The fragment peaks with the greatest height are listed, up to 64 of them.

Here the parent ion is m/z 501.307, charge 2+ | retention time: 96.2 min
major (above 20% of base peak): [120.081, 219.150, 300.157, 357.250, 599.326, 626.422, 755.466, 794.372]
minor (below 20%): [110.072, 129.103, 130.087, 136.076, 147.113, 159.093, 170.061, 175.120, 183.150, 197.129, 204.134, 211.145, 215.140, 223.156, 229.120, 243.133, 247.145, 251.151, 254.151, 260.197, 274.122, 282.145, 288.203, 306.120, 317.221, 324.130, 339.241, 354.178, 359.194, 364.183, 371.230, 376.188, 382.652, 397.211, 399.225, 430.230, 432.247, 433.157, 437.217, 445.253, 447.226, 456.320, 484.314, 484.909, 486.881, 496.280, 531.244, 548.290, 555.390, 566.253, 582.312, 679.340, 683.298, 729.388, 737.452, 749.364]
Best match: FVEAVVPLK (almost certain, 99%)
Molecular formula: C49H80N10O12
Monoisotopic mass: 1000.5957 Da
Matched intensity: 55%
Bonds covered: 7 of 8
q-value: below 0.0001
Measured neutral mass: 1000.599 Da
Order not shown by the fragments: F1-V2
Explained peaks: 147.113 y1, 260.197 y2, 357.250 y3, 456.320 y4, 555.390 y5, 626.422 y6, 755.466 y7, 247.145 b2, 376.188 b3, 447.226 b4, 129.103 y1-H2O, 130.087 y1-NH3, 339.241 y3-H2O, 737.452 y7-H2O, 219.150 a2, 183.150 int. PL-CO, 197.129 int. VP, 211.145 int. PL, 229.120 int. VE, 282.145 int. VEA-H2O, 300.157 int. VEA, 399.225 int. VEAV, 120.081 Imm-F

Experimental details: The study's record names Homo sapiens and Toxoplasma gondii RH. Sample details: strain: RH AP2XII-1 mAID / AP2XI-2 mAID; material: infected human foreskin fibroblast cells; genotype: AP2XII-1 and AP2XI-2 conditional double knockdown (auxin-inducible degron); treatment: indole-3-acetic acid (AP2 depletion); time: 48 h; medium: DMEM with 10% fetal bovine serum. enzyme=trypsin. Analysis was carried out on Q Exactive HF.